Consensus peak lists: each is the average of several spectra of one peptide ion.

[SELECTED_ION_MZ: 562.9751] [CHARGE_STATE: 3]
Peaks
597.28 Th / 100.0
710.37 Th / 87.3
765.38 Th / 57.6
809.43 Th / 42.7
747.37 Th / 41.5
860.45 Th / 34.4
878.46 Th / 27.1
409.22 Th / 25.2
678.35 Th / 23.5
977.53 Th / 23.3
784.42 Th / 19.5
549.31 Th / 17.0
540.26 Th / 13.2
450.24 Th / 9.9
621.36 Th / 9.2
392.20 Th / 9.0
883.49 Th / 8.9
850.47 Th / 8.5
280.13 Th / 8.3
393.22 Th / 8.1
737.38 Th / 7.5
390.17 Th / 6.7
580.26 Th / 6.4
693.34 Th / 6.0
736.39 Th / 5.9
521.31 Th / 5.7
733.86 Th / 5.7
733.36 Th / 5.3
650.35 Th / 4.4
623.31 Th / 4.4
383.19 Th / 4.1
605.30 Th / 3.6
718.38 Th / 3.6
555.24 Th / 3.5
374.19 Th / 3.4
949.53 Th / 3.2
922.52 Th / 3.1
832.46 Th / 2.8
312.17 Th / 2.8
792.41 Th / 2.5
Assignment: AAHLGVESIVIGMPHR
P(correct): 99%
Mods: none
Chemical formula: C74H123N23O20S
Monoisotopic mass: 1685.9035 Da
Matched intensity: 88%
Backbone bonds with an ion: 12 of 15
Stretches of unproven order: A1-H3, H15-R16
Peak annotations:
m/z 312.17: y2
m/z 409.22: y3
m/z 540.26: y4
m/z 597.28: y5
m/z 710.37: y6
m/z 809.43: y7
m/z 922.52: y8
m/z 280.13: b3
m/z 393.22: b4
m/z 450.24: b5
m/z 549.31: b6
m/z 678.35: b7
m/z 765.38: b8
m/z 383.19: b8^2+
m/z 878.46: b9
m/z 977.53: b10
m/z 392.20: y3-NH3
m/z 580.26: y5-NH3
m/z 693.34: y6-NH3
m/z 792.41: y7-NH3
m/z 747.37: b8-H2O
m/z 374.19: b8-H2O^2+
m/z 860.45: b9-H2O
m/z 521.31: a6
m/z 650.35: a7
m/z 737.38: a8
m/z 850.47: a9
m/z 949.53: a10

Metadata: Sample species: Zea mays. Fragmentation | CID.